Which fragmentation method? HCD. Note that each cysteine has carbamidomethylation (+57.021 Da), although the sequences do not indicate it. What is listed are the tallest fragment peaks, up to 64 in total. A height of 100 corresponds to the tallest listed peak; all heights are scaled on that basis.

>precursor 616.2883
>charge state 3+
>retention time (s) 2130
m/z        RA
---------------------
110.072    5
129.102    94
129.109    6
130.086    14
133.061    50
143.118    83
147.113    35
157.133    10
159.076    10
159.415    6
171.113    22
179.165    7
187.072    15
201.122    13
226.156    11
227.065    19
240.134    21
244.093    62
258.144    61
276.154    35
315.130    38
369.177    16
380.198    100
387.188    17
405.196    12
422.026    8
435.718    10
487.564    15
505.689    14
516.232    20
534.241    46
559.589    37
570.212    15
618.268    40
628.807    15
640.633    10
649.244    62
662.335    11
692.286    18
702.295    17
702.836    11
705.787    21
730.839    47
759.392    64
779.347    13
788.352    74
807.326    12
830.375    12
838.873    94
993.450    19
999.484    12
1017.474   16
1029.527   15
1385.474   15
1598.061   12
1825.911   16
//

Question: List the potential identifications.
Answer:
1) GLTDGEEKEEPKEEEK (confident)

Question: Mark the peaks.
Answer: y1 147.11 | y2 276.15 | y3 405.20 | y4 534.24 | y5 662.34 | y6 759.39 | y6++ 380.20 | y8 1017.47 | y12++ 730.84 | y13++ 788.35 | y14++ 838.87 | y14+++ 559.59 | b2 171.11 | b4 387.19 | b7 702.30 | y1-H2O 129.10 | y1-NH3 130.09 | y2-H2O 258.14 | y4-H2O 516.23 | y7-H2O++ 435.72 | y10-H2O++ 628.81 | y13-H2O++ 779.35 | b4-H2O 369.18 | a2 143.12 | int(GE-CO) 159.08 | int(GE) 187.07 | int(PK) 226.16